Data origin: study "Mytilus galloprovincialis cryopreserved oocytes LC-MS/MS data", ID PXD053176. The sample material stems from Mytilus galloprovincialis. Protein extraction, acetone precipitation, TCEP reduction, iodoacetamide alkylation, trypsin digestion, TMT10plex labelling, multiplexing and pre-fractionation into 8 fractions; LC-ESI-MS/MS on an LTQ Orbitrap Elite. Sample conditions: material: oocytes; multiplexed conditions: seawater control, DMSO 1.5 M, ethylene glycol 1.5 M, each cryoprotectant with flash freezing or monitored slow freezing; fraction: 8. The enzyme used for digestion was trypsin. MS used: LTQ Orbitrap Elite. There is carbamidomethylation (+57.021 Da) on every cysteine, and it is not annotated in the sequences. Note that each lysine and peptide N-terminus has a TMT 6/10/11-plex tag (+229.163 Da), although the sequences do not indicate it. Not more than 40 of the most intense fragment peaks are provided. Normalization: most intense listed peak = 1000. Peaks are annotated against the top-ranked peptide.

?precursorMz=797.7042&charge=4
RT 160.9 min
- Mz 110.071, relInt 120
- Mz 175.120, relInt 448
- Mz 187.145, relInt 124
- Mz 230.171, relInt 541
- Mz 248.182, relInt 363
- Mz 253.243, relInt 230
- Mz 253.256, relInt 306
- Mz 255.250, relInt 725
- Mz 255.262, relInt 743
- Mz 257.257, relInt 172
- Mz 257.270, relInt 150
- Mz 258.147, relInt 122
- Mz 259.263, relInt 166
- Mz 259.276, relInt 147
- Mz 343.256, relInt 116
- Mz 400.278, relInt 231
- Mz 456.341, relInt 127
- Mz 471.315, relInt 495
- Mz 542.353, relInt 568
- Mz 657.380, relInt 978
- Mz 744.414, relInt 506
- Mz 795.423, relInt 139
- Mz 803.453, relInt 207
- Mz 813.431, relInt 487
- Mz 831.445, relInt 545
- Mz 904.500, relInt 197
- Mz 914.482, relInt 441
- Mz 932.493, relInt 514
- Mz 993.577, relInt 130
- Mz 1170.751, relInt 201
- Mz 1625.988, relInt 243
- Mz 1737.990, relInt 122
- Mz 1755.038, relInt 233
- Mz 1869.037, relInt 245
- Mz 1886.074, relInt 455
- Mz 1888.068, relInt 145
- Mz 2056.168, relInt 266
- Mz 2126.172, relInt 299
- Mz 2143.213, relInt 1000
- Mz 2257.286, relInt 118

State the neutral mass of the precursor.
The expression (m/z − 1.00728) × 4 evaluates to 3186.788 Da.

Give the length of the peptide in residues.
26 residues.

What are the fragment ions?
175.12 -> y1 +R | 1170.75 -> y7 | 1625.99 -> y12 | 1755.04 -> y13 +E | 1886.07 -> y14 +M | 2056.17 -> y16 +AV | 2143.21 -> y17 +S | 400.28 -> b2 +GL | 471.32 -> b3 +A | 542.35 -> b4 +A | 657.38 -> b5 +D | 744.41 -> b6 +S | 831.45 -> b7 +S | 932.49 -> b8 +T | 1869.04 -> y14-NH3 | 2126.17 -> y17-NH3 | 813.43 -> b7-H2O | 914.48 -> b8-H2O | 803.45 -> a7 | 904.50 -> a8 | 258.15 -> int. SAV | 110.07 -> imm H | 230.17 -> whole tag

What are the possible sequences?
1. GLAADSSTISAVMELAVGDRVFVKHR, confident, 99%